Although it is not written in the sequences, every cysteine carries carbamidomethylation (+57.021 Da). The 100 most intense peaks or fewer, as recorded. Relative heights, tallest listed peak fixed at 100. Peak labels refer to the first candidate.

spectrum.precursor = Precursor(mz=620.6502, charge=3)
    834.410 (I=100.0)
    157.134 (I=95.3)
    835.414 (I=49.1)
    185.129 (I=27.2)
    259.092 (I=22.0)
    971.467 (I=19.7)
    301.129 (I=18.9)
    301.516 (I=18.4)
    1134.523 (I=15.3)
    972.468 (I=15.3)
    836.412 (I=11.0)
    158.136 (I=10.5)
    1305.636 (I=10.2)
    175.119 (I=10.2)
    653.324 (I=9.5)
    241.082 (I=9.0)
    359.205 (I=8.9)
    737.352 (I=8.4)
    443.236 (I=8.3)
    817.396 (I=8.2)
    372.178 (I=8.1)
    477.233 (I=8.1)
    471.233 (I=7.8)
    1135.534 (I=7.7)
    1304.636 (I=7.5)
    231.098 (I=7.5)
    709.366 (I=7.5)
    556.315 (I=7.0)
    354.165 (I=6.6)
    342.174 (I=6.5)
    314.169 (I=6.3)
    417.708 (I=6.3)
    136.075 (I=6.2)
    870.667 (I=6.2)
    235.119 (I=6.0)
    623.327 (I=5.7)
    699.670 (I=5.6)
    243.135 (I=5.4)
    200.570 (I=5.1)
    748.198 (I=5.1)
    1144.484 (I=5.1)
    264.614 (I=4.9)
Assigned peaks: 175.119 is y1+ +R; 359.205 is y3+ +PS; 737.352 is y6+ +TYN; 834.410 is y7+ +P; 417.708 is y7++; 971.467 is y8+ +H; 1134.523 is y9+ +Y; 1304.636 is y11+ +GL; 709.366 is y12++ +I; 185.129 is b2+ +AI; 314.169 is b3+ +E; 342.174 is y3-NH3+; 817.396 is y7-NH3+; 477.233 is y8-H2O++; 157.134 is a2+; 231.098 is EE-CO internal; 235.119 is HP internal; 241.082 is EE-H2O internal; 243.135 is IE internal; 259.092 is EE internal; 301.129 is YH internal; 354.165 is IEE-H2O internal; 372.178 is IEE internal; 471.233 is GLYH internal; 136.075 is Imm-Y; 158.136 is a2+ isotope; 835.414 is y7+ isotope; 836.412 is y7+ 2nd isotope; 972.468 is y8+ isotope; 1135.534 is y9+ isotope; 1305.636 is y11+ isotope
ID: AIEEIGLYHPTYNPSR
ID confidence: 99%
Alternatives: -
Elemental formula: C84H126N22O26
Calculated mass: 1858.9214 Da
Share of listed intensity explained: 87%
Backbone bonds with an ion: 10 of 15
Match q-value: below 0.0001
Neutral mass: 1858.929 Da

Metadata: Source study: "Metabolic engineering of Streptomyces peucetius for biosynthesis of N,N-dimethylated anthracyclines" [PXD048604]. Taxonomy: Streptomyces peucetius subsp. caesius. Cleaved with trypsin. How were the spectra acquired? On Q Exactive HF, using HCD.